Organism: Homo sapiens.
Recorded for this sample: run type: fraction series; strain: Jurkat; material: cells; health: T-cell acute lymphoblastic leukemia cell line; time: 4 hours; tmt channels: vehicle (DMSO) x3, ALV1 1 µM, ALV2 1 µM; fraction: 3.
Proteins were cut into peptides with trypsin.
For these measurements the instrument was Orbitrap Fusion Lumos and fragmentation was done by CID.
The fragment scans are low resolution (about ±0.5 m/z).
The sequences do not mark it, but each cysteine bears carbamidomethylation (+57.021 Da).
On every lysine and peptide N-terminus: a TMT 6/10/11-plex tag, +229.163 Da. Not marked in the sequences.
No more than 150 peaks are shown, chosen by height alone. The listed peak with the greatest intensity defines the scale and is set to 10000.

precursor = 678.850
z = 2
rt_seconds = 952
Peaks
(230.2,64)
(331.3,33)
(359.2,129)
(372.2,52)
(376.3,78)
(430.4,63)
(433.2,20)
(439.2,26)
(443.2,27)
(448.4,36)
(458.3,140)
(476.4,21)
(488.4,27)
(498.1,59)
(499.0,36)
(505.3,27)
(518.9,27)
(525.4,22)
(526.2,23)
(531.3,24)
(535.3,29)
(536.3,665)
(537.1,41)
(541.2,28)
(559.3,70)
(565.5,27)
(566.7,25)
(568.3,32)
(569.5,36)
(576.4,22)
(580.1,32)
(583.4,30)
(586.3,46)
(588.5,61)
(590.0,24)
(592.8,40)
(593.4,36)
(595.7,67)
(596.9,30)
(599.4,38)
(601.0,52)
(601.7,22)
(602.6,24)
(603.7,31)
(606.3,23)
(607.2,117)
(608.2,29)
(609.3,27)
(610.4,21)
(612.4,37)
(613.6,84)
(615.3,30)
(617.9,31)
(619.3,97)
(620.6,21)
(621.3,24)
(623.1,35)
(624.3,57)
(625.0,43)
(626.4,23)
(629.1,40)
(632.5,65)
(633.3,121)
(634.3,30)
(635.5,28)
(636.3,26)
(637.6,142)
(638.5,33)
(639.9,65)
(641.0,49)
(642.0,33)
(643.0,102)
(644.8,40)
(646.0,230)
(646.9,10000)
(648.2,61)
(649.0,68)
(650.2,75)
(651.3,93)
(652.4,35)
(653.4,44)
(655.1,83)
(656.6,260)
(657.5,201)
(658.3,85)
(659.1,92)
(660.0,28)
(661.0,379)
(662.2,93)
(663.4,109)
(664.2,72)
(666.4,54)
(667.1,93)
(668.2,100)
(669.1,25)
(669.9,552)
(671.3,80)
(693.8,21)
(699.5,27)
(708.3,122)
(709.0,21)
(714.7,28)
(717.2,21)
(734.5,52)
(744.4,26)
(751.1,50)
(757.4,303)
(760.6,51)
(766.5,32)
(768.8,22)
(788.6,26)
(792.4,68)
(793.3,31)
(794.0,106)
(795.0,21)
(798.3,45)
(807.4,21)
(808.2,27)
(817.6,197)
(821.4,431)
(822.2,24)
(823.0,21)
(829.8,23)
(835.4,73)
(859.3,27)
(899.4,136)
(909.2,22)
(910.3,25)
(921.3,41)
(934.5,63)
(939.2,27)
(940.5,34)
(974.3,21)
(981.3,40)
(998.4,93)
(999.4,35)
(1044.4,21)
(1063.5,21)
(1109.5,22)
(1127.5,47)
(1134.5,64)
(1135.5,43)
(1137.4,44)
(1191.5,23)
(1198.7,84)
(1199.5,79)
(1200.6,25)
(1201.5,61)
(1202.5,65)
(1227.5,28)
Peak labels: 536.3 -> y2, 537.1 -> y2 iso1, 669.9 -> prec-H2O^2+, 821.4 -> b5, 822.2 -> b5 iso1
Peptide: EVTM(+15.99)DCK
Reliability: 90%
Mods: oxidation on M4
Chemical formula: C50[13C]8H99N11[15N]2O19S2
Calculated monoisotopic mass: 1355.6831 Da
Matched intensity: 9%
Cleavages seen: 1 of 6
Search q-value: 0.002
Species: Homo sapiens
Order taken from the database: E1-D5, C6-K7